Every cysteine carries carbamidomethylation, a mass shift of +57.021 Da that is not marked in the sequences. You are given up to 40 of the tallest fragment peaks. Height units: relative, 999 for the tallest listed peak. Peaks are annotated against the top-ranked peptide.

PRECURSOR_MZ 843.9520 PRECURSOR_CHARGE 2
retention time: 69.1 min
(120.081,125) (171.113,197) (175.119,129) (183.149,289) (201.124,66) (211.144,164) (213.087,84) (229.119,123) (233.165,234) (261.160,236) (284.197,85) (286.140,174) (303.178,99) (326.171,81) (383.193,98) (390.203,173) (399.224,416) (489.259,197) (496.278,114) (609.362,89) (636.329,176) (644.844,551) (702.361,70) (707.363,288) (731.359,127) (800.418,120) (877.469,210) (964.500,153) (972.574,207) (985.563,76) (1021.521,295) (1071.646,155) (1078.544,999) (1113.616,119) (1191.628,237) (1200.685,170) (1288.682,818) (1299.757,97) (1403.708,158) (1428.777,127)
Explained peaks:
175.119 → y1+ +R
303.178 → y2+ +Q
489.259 → y3+ +W
636.329 → y4+ +F
707.363 → y5+ +A
877.469 → y7+ +GI
964.500 → y8+ +S
1021.521 → y9+ +G
1078.544 → y10+ +G
1191.628 → y11+ +L
1288.682 → y12+ +P
644.844 → y12++
1403.708 → y13+ +D
702.361 → y13++
171.113 → b2+ +IG
284.197 → b3+ +I
399.224 → b4+ +D
496.278 → b5+ +P
609.362 → b6+ +L
183.149 → PL-CO internal
201.124 → ID-CO internal
211.144 → PL internal
213.087 → DP internal
229.119 → ID internal
286.140 → GID internal
326.171 → IDP internal
383.193 → GIDP internal
120.081 → F immonium
Best match: IGIDPLGGSGIAFWQR (99%)
Modifications: none; Formula: C78H119N21O21; Monoisotopic mass: 1685.8889 Da; Matched intensity: 78%; Source protein: Phosphoglucomutase (GPY51_02885, A0A6L9JIB7); Protein positions: 231-246; Taxon: Photorhabdus laumondii; Observed mass: 1685.889 Da; Order not shown by the fragments: I1-G2, G10-I11

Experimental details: Organism of origin: Photorhabdus laumondii. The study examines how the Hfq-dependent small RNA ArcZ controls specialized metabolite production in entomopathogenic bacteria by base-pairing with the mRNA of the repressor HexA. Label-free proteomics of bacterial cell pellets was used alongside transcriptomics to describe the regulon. Digestion was done with trypsin. Instrument of acquisition: Q Exactive.